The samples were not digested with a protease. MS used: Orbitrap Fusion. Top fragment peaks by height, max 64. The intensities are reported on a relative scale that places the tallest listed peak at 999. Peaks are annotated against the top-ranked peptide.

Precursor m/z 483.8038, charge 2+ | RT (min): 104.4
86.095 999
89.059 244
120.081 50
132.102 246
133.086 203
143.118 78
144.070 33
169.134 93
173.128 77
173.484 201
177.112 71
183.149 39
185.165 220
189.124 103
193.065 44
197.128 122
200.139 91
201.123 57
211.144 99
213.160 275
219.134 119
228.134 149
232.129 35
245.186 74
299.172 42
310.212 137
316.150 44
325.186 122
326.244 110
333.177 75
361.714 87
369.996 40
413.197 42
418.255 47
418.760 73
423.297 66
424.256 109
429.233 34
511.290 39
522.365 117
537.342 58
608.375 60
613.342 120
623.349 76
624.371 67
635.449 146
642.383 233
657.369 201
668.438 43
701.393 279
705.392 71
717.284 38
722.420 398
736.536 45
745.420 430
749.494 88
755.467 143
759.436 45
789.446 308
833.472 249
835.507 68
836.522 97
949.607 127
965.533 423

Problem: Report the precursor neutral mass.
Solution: The value is 965.593 Da, the product of (m/z − 1.00728) and 2.

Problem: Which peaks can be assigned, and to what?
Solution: y1 +L (132.10), y2 +L (245.19), b2 +PL (211.14), b3 +V (310.21), b4 +N (424.26), b5 +L (537.34), b6 +A (608.38), b7 +N (722.42), b8 +L (835.51), b7-17 (705.39), a2 (183.15), int(NLA) (299.17), immonium L/I (86.10)

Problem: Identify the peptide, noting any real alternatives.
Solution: PLVNLANLL
ID confidence: near certain, 99%
Likely co-fragmented peptide: LVLPVINSI/2 at m/z 484.31, with b2 (213.16), y2 (219.13), b3 (326.24), y3 (333.18), b4 (423.30), b5 (522.37), b6 (635.45), y6 (642.38), b7 (749.49), y7 (755.47), b8 (836.52)